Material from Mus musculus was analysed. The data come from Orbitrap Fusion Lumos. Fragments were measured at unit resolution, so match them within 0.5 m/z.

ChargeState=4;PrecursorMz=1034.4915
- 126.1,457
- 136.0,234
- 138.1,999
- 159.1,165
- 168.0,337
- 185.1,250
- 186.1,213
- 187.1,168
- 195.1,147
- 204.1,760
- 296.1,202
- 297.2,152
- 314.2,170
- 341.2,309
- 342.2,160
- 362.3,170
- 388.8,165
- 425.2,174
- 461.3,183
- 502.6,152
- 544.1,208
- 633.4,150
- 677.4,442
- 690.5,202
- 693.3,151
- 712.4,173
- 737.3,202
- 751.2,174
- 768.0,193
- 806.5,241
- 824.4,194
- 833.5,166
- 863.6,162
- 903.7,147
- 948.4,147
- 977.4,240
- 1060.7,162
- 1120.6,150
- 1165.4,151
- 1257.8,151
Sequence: unknown